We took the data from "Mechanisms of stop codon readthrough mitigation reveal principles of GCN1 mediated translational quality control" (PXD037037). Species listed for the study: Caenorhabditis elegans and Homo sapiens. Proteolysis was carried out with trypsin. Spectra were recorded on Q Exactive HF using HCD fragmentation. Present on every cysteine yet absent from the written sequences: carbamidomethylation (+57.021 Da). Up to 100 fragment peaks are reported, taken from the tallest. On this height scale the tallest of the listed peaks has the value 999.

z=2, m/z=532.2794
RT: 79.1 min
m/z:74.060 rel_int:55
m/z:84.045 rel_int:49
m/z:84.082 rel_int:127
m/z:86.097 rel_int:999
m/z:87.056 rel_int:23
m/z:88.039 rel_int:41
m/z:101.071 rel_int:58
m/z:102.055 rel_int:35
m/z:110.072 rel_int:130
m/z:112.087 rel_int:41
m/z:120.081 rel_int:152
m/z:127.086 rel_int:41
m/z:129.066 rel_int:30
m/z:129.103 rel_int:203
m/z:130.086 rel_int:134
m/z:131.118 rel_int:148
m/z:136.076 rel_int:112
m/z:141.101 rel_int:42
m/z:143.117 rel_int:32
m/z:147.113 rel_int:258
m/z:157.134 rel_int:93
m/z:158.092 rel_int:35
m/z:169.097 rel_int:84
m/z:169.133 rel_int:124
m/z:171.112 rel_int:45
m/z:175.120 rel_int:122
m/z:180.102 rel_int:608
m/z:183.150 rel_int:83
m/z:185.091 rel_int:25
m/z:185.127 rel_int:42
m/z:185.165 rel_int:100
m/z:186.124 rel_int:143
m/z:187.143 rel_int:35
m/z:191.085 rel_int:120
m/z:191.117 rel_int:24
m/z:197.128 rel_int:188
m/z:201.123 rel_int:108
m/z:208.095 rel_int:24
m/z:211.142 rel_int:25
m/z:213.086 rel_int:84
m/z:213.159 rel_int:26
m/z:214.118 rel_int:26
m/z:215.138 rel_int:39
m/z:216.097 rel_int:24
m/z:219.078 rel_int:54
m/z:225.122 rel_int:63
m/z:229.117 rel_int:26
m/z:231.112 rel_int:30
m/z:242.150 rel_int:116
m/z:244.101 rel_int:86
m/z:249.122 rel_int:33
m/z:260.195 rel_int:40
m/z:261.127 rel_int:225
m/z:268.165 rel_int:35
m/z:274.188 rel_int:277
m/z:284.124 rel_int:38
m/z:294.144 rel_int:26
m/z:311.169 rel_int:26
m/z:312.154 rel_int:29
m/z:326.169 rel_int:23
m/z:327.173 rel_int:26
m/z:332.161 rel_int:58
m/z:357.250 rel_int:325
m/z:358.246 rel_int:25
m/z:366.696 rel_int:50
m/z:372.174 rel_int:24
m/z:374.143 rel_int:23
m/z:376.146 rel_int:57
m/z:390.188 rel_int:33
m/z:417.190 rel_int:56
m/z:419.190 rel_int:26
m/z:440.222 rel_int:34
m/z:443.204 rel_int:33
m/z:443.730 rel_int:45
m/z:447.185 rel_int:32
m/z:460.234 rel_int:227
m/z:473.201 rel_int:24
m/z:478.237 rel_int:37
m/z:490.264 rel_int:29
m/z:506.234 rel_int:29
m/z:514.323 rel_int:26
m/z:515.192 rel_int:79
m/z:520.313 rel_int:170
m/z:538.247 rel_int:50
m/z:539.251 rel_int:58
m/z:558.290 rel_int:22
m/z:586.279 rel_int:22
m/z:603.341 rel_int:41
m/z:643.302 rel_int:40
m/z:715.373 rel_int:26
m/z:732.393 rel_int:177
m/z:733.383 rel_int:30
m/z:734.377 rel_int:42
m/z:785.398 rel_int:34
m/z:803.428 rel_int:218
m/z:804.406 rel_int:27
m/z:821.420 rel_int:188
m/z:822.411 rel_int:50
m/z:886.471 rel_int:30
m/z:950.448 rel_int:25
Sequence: LM[Oxidation]APDYPIK (0.99)
Modifications: oxidation on M2 | Molecular formula: C49H78N10O14S | Theoretical neutral mass: 1062.5420 Da | Error: +2.1 ppm | Source protein: Innexin-3 (inx-3, Q19746) | Protein positions: 410-418 | Organism: Caenorhabditis elegans | Observed mass: 1062.544 Da | Order not fixed by the main ion series: P4-D5
Ion assignments: K-NH3 immonium at 84.082, L/I immonium at 86.097, D immonium at 88.039, y1-H2O at 129.103, y1-NH3 at 130.086, Y immonium at 136.076, y1 at 147.113, b2-CH4SO at 197.128, y2 at 260.195, b2 at 261.127, b3-CH4SO at 268.165, internal APD at 284.124, b3 at 332.161, y3 at 357.250, y6++ at 366.696, internal APDY at 447.185, internal PDYP at 473.201, y4 at 520.313, y6-NH3 at 715.373, y6 at 732.393, y7 at 803.428, y8-CH4SO at 886.471, y8 at 950.448